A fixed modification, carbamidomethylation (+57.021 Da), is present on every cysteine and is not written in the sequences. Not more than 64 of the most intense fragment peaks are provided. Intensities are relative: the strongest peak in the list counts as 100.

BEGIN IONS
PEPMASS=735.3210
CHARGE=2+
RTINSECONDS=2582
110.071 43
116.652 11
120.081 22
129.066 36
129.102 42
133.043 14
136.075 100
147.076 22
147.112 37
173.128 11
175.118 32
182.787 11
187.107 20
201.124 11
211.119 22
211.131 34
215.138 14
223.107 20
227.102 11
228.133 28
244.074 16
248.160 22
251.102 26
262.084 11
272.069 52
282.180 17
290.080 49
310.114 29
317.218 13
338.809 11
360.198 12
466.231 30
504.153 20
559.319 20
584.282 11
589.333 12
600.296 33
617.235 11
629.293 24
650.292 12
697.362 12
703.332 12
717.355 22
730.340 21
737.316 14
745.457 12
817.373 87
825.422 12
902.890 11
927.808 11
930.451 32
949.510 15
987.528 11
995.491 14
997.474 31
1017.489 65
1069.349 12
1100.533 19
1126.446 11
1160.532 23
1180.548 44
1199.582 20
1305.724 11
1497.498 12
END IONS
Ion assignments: 147.112 (y1 +K), 248.160 (y2 +T), 466.231 (y4 +SM), 629.293 (y5 +Y), 730.340 (y6 +T), 817.373 (y7 +S), 930.451 (y8 +L), 1017.489 (y9 +S), 1180.548 (y10 +Y), 290.080 (b2 +EC), 129.102 (y1-18), 272.069 (b2-18), 262.084 (a2), 133.043 (immonium C(cam)), 136.075 (immonium Y)
Proposed peptide: ECYSLSTYSMTK
How sure: confident, 99%
Chemical formula: C62H96N14O23S2; Explained intensity: 42%; Bond coverage: 9 of 11; Protein match: Uncharacterized protein LOC116290940 isoform X2 (LOC116290940, A0A6P8HMQ2); Position in protein: 917-928; Measured neutral mass: 1468.627 Da

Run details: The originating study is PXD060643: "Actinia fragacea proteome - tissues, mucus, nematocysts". Derived from Actinia fragacea. The sample: material: nematocysts; extract: SDT buffer protein extract, trypsin digest. Digested with trypsin. The data come from Q Exactive HF.